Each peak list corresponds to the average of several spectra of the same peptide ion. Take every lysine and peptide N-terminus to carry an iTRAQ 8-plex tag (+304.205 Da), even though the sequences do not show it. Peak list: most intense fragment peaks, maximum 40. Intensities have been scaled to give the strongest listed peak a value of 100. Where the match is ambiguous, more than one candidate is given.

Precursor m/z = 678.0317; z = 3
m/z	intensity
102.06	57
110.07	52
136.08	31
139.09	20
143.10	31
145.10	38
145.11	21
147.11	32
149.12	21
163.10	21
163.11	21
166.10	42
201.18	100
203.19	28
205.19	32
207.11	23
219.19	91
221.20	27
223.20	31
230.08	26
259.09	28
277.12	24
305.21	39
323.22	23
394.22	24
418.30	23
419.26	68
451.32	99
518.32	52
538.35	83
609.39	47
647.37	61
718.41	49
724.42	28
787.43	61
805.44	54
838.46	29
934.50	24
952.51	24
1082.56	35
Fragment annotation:
451.32 → y1
538.35 → y2
609.39 → y3
724.42 → y4
838.46 → y5
419.26 → b1
518.32 → b2
647.37 → b3
718.41 → b4
805.44 → b5
952.51 → b6
787.43 → b5-H2O
934.50 → b6-H2O
230.08 → ND internal
277.12 → FE internal
102.06 → immonium E
305.21 → tag ion
Proposed peptides:
* NVEASFELNDASK: 0.99
Formula: C74[13C]14H142N22[15N]2O30
Calculated monoisotopic mass: 2031.0734 Da
Backbone bonds with an ion: 11 of 12
From protein: Nucleotide-binding protein YajQ (yajQ, P0A8E7)

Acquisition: The analysed material came from Escherichia coli. Fragmented by HCD.